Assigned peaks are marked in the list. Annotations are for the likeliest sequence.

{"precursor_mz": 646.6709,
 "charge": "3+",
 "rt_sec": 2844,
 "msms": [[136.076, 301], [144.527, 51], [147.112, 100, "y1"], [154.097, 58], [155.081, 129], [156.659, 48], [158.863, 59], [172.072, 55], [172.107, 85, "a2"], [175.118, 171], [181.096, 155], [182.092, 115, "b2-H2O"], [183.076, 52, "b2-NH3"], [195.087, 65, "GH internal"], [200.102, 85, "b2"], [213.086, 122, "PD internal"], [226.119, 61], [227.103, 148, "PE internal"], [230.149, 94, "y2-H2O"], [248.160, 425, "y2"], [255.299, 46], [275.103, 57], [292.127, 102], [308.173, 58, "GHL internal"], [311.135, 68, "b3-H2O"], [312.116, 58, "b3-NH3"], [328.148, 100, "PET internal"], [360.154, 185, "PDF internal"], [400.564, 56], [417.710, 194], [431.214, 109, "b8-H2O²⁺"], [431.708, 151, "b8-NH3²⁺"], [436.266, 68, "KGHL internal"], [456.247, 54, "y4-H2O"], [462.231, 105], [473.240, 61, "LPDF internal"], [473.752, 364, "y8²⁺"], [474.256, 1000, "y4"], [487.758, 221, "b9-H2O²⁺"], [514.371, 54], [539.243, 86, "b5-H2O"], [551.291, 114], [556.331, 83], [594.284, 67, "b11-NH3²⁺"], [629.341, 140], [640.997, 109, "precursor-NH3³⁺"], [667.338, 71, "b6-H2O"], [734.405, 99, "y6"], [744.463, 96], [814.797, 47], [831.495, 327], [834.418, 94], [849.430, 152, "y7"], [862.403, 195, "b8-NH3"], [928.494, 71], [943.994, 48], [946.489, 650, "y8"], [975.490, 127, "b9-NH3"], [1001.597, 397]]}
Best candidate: QAEIDKGHLPDFLPETK (prob. 0.90)
Chemical formula: C87H136N22O28 | Mass error: +0.7 ppm | Bonds covered: 7 of 16 | Organism: Aspergillus brasiliensis

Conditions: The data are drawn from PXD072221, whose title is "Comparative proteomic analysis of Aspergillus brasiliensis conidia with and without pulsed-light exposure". Species sampled: Aspergillus brasiliensis CBS 101740. Shotgun proteomics compared Aspergillus brasiliensis conidia exposed to a high-fluence pulsed-light treatment (xenon lamp) with untreated conidia, to assess molecular alterations such as oxidative damage. Four biological replicates per condition, label-free. Experimental condition: strain: CBS 101740; material: conidia; treatment: pulsed light; dose: 1.24 J/cm2. Enzyme: trypsin. Data acquired on Q Exactive HF.